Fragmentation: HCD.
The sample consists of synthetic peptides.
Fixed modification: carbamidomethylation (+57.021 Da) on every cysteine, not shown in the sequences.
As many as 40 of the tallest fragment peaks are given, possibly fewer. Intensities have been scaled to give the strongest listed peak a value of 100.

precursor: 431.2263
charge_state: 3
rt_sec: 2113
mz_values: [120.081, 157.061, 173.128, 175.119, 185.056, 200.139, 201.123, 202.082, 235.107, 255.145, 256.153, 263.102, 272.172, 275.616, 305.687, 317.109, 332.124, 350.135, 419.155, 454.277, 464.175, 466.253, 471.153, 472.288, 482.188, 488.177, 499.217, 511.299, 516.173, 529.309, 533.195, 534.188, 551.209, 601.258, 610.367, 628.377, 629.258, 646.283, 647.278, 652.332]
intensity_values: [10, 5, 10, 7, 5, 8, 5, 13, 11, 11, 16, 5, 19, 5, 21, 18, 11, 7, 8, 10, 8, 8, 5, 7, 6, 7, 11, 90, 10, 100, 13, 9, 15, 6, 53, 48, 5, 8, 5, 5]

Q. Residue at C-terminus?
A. That is arginine (R).

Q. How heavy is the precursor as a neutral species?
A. It comes to 1290.657 Da, via (m/z − 1.00728) × 3.

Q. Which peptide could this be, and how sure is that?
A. SNDFSIVGSLPR (prob. 99%)

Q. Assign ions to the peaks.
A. 120.08 (immonium F), 173.13 (internal SI-CO), 175.12 (y1), 185.06 (b2-NH3), 201.12 (internal SI), 202.08 (b2), 235.11 (internal FS), 255.15 (y2-NH3), 256.15 (y5-H2O++), 263.10 (internal DF), 272.17 (y2), 305.69 (y6-H2O++), 317.11 (b3), 332.12 (internal DFS-H2O), 350.14 (internal DFS), 454.28 (y4-H2O), 464.18 (b4), 472.29 (y4), 511.30 (y5-H2O), 529.31 (y5), 533.20 (b5-H2O), 534.19 (b5-NH3), 551.21 (b5), 610.37 (y6-H2O), 628.38 (y6), 646.28 (b6-H2O)

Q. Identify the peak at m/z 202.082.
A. The peak at m/z 202.082 comes from b2, that is, the first 2 residues (SN), charge 1+.

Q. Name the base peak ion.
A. The ion y5 accounts for m/z 529.309: the last 5 residues (GSLPR), charge 1+.

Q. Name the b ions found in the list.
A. b2, b3, b4 and b5.